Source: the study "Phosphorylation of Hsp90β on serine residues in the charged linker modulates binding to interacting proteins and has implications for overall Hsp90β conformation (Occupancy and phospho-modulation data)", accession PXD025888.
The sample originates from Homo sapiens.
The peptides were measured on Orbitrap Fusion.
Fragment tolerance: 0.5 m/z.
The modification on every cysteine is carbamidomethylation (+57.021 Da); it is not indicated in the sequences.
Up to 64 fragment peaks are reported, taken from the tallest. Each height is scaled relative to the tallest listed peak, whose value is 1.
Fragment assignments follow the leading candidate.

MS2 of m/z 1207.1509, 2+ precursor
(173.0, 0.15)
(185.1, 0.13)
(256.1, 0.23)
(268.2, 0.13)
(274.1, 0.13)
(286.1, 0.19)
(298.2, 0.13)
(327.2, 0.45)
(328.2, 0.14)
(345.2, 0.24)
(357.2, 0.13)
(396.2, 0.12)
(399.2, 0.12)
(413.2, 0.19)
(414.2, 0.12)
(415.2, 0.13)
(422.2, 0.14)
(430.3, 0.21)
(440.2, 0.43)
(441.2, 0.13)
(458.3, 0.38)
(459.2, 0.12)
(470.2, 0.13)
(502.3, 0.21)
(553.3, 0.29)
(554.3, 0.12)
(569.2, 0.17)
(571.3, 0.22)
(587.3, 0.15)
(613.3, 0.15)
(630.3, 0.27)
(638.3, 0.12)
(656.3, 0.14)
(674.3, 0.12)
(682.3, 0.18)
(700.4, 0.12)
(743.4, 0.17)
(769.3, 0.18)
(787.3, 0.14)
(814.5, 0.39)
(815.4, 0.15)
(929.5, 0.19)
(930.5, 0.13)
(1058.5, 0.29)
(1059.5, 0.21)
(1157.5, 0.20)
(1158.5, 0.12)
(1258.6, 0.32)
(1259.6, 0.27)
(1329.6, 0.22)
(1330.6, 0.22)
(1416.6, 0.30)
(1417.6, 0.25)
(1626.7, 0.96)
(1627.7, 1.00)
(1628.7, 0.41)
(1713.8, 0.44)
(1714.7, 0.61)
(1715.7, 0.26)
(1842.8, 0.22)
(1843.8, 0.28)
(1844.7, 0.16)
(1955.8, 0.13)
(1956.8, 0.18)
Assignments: y2 (268.2), y3 (415.2), y4 (502.3), y5 (630.3), y6 (743.4), y7 (814.5), y8 (929.5), y9 (1058.5), y10 (1157.5), y11 (1258.6), y12 (1329.6), y13 (1416.6), y15 (1626.7), y16 (1713.8), y17 (1842.8), y18 (1955.8), b2 (173.0), b3 (274.1), b4 (345.2), b5 (458.3), b6 (571.3), b7 (700.4), b8 (787.3), y5-NH3 (613.3), b3-H2O (256.1), b4-H2O (327.2), b5-H2O (440.2), b6-H2O (553.3), b7-H2O (682.3), b8-H2O (769.3), a5 (430.3), b5-H2O iso1 (441.2), b5 iso1 (459.2), b6-H2O iso1 (554.3), y7 iso1 (815.4), y8 iso1 (930.5), y9 iso1 (1059.5), y10 iso1 (1158.5), y11 iso1 (1259.6), y12 iso1 (1330.6), y13 iso1 (1417.6), y15 iso1 (1627.7), y17 iso1 (1843.8), y18 iso1 (1956.8)
ID: TATALLESPLSATVEDALQSFLK[Label:13C(6)15N(2)]
Confidence: very strong, 99%
Molecular formula: C101[13C]6H177N23[15N]2O37 | Theoretical neutral mass: 2412.2879 Da | Bonds covered: 19 of 22 | Organism: Homo sapiens | Order taken from the database: T1-A2, P9-L10, L22-K23